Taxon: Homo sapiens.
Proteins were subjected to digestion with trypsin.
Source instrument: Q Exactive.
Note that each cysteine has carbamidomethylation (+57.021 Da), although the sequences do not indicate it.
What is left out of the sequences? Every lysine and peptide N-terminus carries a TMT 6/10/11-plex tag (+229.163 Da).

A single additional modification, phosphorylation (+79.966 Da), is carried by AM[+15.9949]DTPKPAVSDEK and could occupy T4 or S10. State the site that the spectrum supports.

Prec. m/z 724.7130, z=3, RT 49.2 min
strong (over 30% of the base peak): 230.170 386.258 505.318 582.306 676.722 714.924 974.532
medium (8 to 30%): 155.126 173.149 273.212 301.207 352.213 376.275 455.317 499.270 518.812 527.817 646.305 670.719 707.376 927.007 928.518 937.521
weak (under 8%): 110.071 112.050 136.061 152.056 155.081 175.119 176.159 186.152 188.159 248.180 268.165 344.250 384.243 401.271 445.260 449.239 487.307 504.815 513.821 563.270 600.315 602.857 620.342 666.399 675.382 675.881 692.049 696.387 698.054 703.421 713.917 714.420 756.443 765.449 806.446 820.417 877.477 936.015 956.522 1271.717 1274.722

The observation of y4 at 707.376, y9²⁺ at 714.924 and y7 at 974.532 is consistent with T4 and inconsistent with S10. With the modification at T4, the peptide reads AM[+15.9949]DT[+79.9663]PKPAVSDEK.

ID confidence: 0.99
Assigned peaks: 230.170 cleaved tag, 268.165 int. PAV, 273.212 a1, 301.207 b1, 376.275 y1, 384.243 b2-CH4SO, 487.307 y2-H2O, 499.270 b3-CH4SO, 505.318 y2, 563.270 b3, 620.342 y3, 646.305 b4-H3PO4, 666.399 y8²⁺, 692.049 precursor-H3PO4³⁺, 707.376 y4, 714.924 y9²⁺, 756.443 y10-H3PO4²⁺, 806.446 y5, 877.477 y6, 956.522 y7-H2O, 974.532 y7